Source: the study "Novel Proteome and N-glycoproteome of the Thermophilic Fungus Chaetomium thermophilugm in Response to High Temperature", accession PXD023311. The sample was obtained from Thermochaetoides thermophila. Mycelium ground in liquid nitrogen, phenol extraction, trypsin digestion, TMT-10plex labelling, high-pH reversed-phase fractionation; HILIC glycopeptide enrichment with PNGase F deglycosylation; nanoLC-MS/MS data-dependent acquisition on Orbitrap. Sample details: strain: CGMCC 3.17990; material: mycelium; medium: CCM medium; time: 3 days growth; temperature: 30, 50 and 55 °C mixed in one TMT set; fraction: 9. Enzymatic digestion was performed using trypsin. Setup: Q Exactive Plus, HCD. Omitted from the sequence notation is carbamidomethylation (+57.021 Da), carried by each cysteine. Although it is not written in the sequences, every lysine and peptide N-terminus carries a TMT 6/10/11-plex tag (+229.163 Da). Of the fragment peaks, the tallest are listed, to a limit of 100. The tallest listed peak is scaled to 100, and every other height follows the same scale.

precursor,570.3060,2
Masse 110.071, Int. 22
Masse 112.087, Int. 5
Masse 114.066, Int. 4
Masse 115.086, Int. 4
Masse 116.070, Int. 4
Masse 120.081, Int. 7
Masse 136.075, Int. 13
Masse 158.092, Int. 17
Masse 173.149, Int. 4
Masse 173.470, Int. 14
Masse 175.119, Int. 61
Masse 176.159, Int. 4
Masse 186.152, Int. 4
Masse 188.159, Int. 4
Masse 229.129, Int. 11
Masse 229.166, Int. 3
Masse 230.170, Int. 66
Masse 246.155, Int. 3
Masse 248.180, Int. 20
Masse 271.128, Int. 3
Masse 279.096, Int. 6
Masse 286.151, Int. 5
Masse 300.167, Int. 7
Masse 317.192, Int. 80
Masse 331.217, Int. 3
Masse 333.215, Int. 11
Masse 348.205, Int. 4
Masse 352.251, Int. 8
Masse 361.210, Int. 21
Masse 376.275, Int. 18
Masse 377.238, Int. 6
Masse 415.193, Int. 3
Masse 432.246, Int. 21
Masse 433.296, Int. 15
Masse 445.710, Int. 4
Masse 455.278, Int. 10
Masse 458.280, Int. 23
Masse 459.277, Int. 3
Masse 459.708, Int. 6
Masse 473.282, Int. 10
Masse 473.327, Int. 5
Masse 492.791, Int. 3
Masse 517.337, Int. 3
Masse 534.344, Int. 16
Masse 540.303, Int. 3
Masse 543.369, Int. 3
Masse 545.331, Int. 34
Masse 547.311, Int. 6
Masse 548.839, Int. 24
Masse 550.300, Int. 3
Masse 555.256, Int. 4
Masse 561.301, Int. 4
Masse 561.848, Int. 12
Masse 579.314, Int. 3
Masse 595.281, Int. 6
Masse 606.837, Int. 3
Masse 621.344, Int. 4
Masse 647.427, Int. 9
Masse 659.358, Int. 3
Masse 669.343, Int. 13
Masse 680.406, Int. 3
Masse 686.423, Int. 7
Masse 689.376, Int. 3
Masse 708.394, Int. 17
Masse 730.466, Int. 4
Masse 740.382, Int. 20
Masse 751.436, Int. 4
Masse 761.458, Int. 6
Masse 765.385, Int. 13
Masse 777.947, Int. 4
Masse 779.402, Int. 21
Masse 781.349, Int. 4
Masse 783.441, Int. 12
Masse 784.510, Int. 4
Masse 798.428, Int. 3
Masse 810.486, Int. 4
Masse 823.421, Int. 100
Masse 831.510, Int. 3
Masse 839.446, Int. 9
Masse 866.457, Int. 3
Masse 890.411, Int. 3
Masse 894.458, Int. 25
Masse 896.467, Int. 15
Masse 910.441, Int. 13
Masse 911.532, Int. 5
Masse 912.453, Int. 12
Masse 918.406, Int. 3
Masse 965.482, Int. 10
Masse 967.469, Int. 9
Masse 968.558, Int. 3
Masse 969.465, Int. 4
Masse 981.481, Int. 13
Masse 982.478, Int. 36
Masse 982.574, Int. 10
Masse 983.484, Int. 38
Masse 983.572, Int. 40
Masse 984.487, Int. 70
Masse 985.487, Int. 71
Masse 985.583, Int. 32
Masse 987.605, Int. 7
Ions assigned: [(112.09, "immonium R-NH3"), (136.08, "immonium Y"), (158.09, "y1-NH3"), (175.12, "y1"), (229.13, "y2-NH3"), (230.17, "whole tag"), (246.16, "y2"), (300.17, "y3-NH3"), (317.19, "y3"), (333.22, "a1"), (361.21, "b1"), (415.19, "y4-NH3"), (432.25, "b2"), (517.34, "a3"), (545.33, "b3"), (561.30, "parent-H2O++"), (595.28, "y5"), (708.39, "b4"), (779.40, "y7"), (823.42, "b5"), (866.46, "a6"), (894.46, "b6")]
Putative peptide: MALYDAAR 99%
Modified residues: only the fixed ones | Mass error: -2.9 ppm | Explained intensity: 39% | From protein: arginine--tRNA ligase (CTHT_0039930, G0S8Q1) | Residues: 614-621 | Order taken from the database: none